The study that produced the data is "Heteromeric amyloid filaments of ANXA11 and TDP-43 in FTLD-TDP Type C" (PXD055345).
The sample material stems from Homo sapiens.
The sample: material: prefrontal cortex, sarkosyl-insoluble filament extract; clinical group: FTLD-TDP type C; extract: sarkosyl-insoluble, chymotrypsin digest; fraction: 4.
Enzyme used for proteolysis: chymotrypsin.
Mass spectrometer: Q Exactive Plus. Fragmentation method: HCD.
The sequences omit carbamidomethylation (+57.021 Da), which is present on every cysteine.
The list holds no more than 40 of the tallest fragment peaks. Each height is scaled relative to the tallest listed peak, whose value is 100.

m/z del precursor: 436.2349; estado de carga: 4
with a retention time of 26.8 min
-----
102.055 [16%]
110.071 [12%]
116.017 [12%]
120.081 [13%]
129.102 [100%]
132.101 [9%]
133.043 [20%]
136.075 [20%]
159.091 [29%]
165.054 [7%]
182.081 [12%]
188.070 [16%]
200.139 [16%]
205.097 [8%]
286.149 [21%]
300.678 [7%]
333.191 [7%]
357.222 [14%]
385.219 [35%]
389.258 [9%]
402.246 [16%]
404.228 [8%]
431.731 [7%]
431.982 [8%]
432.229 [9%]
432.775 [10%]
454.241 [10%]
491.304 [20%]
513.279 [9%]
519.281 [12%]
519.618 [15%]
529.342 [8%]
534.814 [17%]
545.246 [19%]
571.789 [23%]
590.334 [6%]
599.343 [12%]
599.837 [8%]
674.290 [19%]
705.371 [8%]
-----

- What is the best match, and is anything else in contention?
  REVCESPRKPVAKW
Reliability: 0.99

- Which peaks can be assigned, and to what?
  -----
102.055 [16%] immonium E
110.071 [12%] ?
116.017 [12%] ?
120.081 [13%] ?
129.102 [100%] ?
132.101 [9%] ?
133.043 [20%] immonium C(cam)
136.075 [20%] ?
159.091 [29%] immonium W
165.054 [7%] ?
182.081 [12%] ?
188.070 [16%] ?
200.139 [16%] int(AK)
205.097 [8%] y1
286.149 [21%] b2
300.678 [7%] y5++
333.191 [7%] y2
357.222 [14%] a3
385.219 [35%] b3
389.258 [9%] ?
402.246 [16%] ?
404.228 [8%] y3
431.731 [7%] precursor-H2O++++
431.982 [8%] precursor-NH3++++
432.229 [9%] ?
432.775 [10%] ?
454.241 [10%] ?
491.304 [20%] y8++
513.279 [9%] b13+++
519.281 [12%] ?
519.618 [15%] ?
529.342 [8%] ?
534.814 [17%] y9++
545.246 [19%] b4
571.789 [23%] b9++
590.334 [6%] y10-H2O++
599.343 [12%] y10++
599.837 [8%] ?
674.290 [19%] b5
705.371 [8%] b12++
-----